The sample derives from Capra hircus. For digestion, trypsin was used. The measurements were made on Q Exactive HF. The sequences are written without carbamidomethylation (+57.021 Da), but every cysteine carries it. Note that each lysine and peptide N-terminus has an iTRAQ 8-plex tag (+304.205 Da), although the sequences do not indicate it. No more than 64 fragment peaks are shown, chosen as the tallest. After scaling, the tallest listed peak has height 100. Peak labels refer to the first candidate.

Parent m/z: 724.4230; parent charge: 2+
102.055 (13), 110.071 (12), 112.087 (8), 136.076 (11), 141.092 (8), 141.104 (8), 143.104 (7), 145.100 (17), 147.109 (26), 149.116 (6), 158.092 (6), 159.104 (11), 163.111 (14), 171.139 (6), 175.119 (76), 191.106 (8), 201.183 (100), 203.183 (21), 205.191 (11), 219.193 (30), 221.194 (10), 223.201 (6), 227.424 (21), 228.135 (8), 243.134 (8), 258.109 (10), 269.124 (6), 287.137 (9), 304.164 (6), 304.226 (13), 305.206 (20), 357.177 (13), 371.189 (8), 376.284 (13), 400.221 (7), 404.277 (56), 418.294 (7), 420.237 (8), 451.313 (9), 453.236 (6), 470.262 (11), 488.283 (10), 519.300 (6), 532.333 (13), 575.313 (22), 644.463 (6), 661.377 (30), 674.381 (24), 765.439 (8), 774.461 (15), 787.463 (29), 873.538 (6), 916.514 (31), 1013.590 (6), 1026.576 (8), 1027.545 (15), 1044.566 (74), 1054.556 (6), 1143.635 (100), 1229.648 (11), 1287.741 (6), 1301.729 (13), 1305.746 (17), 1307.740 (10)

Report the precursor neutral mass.
The m/z less the proton mass (1.00728), all multiplied by 2, is 1446.831 Da.

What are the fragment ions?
{"y1": 175.119, "y2": 304.164, "y4": 488.283, "y5": 575.313, "y6": 674.381, "y7": 787.463, "y8": 916.514, "y9": 1044.566, "b1": 404.277, "b2": 532.333, "b3": 661.377, "b4": 774.461, "b5": 873.538, "y1-NH3": 158.092, "y2-NH3": 287.137, "y3-NH3": 400.221, "y9-H2O": 1026.576, "y9-NH3": 1027.545, "b7-H2O": 1013.590, "a1": 376.284, "internal EL": 243.134, "internal QE": 258.109, "internal QEL": 371.189, "internal QELV": 470.262, "imm. E": 102.055, "imm. R-NH3": 112.087}

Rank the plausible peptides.
VQELVSALER (confidence 0.99)

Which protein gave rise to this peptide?
MCC regulator of WNT signaling pathway (MCC, A0A452G1E9), residues 737 to 746; it is shared, with other genes numbering 1.

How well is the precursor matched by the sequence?
The calculated m/z is 724.4247, so the error is -2.4 ppm.